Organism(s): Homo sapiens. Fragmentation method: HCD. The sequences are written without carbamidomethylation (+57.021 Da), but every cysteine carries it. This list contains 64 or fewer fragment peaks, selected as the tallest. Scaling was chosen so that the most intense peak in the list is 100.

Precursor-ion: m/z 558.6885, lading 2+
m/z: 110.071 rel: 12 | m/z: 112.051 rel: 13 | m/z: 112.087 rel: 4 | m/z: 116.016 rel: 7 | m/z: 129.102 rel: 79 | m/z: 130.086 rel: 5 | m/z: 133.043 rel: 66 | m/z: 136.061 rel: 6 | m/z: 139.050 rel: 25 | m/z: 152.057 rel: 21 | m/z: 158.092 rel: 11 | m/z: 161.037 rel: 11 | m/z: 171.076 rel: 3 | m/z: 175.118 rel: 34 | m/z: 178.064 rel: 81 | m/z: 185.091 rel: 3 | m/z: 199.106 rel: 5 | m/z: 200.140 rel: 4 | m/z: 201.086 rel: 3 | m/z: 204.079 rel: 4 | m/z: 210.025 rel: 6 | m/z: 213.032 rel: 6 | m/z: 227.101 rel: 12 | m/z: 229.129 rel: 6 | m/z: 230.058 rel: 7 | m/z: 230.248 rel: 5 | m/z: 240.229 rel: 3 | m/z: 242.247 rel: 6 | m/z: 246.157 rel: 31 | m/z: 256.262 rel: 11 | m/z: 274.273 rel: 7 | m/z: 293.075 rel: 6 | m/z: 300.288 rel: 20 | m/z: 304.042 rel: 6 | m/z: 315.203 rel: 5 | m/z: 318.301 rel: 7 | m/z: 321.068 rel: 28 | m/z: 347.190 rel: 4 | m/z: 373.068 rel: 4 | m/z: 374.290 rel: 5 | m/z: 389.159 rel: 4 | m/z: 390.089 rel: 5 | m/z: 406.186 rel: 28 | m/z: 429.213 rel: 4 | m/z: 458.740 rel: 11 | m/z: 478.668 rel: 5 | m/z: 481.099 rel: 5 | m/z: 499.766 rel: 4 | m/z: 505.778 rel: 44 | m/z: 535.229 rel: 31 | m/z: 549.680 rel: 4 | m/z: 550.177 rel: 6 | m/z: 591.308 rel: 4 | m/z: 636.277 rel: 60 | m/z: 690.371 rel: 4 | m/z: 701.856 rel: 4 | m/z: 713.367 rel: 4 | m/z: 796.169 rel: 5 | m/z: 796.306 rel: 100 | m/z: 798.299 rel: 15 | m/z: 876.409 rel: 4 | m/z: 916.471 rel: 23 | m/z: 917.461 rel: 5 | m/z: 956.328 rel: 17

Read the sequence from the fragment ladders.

The precursor's neutral mass is 1115.362 Da, given m/z 558.6885 and charge 2+.

The y series is read from the C-terminus and starts from water plus a proton (19.018):
y1 175.118: +156.100 = R
y2 246.157: +71.039 = A
y3 406.186: +160.029 = C(+57.02)
y4 535.229: +129.043 = E
y5 636.277: +101.048 = T
y6 796.306: +160.029 = C(+57.02)
y7 956.328: +160.022 = C(+57.02)
The gap from the last y ion to the whole peptide (MH+) is 160.04, which corresponds to C(+57.02)

The b series is read from the N-terminus and starts from a proton (1.007):
b2 321.068: +320.061 = a mass that would fit C(+57.02) + C(+57.02)
b3 481.099: +160.031 = C(+57.02)

CCCTECAR is the matched peptide, and its calculated mass is 1115.362 Da.

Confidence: very high
Identified fragments:
* 175.118 = y1
* 246.157 = y2
* 406.186 = y3
* 535.229 = y4
* 636.277 = y5
* 796.306 = y6
* 956.328 = y7
* 478.668 = y7^2
* 321.068 = b2
* 481.099 = b3
* 158.092 = y1-NH3
* 229.129 = y2-NH3
* 389.159 = y3-NH3
* 133.043 = a1
* 293.075 = a2
* 549.680 = p-H2O^2
* 550.177 = p-NH3^2
* 112.087 = immonium R-NH3